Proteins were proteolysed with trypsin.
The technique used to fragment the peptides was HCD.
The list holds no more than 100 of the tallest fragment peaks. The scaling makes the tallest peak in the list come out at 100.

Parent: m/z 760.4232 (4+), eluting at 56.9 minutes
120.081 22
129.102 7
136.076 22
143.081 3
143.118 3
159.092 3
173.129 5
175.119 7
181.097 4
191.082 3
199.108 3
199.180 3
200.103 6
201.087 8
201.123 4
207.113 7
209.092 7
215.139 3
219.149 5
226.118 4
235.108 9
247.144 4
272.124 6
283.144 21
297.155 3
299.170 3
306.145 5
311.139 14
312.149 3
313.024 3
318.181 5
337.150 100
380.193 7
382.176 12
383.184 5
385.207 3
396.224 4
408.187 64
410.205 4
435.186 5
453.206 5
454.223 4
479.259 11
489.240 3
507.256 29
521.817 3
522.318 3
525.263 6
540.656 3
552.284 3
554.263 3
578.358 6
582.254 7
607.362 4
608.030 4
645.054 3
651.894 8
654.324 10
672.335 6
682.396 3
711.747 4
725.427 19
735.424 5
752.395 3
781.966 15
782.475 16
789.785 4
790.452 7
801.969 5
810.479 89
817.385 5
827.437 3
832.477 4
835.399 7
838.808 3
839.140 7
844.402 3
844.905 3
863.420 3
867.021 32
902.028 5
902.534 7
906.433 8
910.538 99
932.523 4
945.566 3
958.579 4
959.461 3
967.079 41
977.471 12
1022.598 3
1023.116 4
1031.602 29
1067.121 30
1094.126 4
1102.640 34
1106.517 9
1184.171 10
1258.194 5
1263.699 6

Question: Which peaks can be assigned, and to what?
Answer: 120.081 (imm F) | 136.076 (imm Y) | 143.081 (internal AA) | 173.129 (internal IS-28) | 175.119 (y1) | 199.108 (a2) | 200.103 (internal QA) | 201.087 (internal AE) | 201.123 (internal IS) | 207.113 (internal YA-28) | 209.092 (b2-18) | 219.149 (internal VF-28) | 226.118 (internal PQ) | 235.108 (internal YA) | 247.144 (internal VF) | 272.124 (internal AAE) | 283.144 (internal FY-28) | 297.155 (internal PQA) | 299.170 (internal QAV) | 306.145 (internal YAA) | 311.139 (internal FY) | 318.181 (internal AVF) | 337.150 (b3-18) | 382.176 (internal FYA) | 385.207 (internal AAEI) | 396.224 (internal PQAV) | 408.187 (b4-18) | 410.205 (internal VFY) | 435.186 (internal YAAE) | 507.256 (b5-18) | 521.817 (y8^2) | 522.318 (y8^2+i) | 525.263 (b5) | 540.656 (y13^3) | 578.358 (y9^2) | 607.362 (y15^3) | 645.054 (y16^3) | 651.894 (y10^2) | 654.324 (b6-18) | 672.335 (b6) | 711.747 (y18^3) | 725.427 (y11^2) | 735.424 (y19^3) | 781.966 (y12^2) | 782.475 (y12^2+i) | 789.785 (y20^3) | 801.969 (y13-17^2) | 810.479 (y13^2) | 817.385 (b7-18) | 835.399 (b7) | 838.808 (y21^3) | 839.140 (y21^3+i) | 867.021 (y14^2) | 902.028 (y15-17^2) | 902.534 (y15-17^2+i) | 906.433 (b8) | 910.538 (y15^2) | 959.461 (b9-18) | 967.079 (y16^2) | 977.471 (b9) | 1022.598 (y17-18^2) | 1031.602 (y17^2) | 1067.121 (y18^2) | 1094.126 (y19-17^2) | 1102.640 (y19^2) | 1106.517 (b10) | 1184.171 (y20^2)

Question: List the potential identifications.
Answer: EPQAVFYAAEISIGLFFLHKRGIIYR (prob. 0.99)

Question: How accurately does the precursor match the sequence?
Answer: Expected m/z 760.4208; deviation +3.1 ppm.